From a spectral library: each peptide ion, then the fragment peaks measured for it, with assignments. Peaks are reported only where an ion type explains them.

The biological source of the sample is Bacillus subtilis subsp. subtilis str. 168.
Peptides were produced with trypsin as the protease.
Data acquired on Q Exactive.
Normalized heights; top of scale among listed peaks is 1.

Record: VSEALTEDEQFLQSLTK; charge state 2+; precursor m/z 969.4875
    120.081 [0.12] = immonium F
    129.103 [0.17] = y1-H2O
    147.113 [0.29] = y1
    159.112 [0.28] = a2
    169.097 [0.30] = b2-H2O
    185.129 [0.12] = AL internal
    187.108 [0.38] = b2
    201.087 [0.37] = EA internal
    215.140 [0.16] = LT internal
    217.081 [0.26] = SE internal
    248.161 [0.40] = y2
    288.118 [1.00] = SEA internal
    298.141 [0.61] = b3-H2O
    316.151 [0.36] = b3
    361.248 [0.16] = y3
    387.188 [0.69] = b4
    401.204 [0.42] = SEAL internal
    448.277 [0.49] = y4
    576.335 [0.35] = y5
    689.414 [0.22] = y6
    964.543 [0.14] = y8
    1208.608 [0.48] = y10
    1438.706 [0.96] = y12
    1551.800 [0.23] = y13
Estimated confidence: high

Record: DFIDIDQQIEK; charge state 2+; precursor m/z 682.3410
    101.071 [0.07] = immonium Q
    102.055 [0.05] = immonium E
    120.081 [0.34] = immonium F
    129.102 [0.13] = y1-H2O
    130.087 [0.05] = y1-NH3
    147.113 [0.13] = y1
    201.123 [0.08] = ID-CO internal
    229.119 [0.13] = ID internal
    235.108 [1.00] = a2
    244.092 [0.15] = DQ internal
    258.145 [0.11] = y2-H2O
    263.103 [0.47] = b2
    276.154 [0.07] = y2
    372.151 [0.08] = DQQ internal
    491.212 [0.05] = b4
    645.356 [0.06] = y5
    760.379 [0.14] = y6
    873.474 [0.12] = y7
    988.494 [0.36] = y8
    1101.575 [0.05] = y9
Estimated confidence: high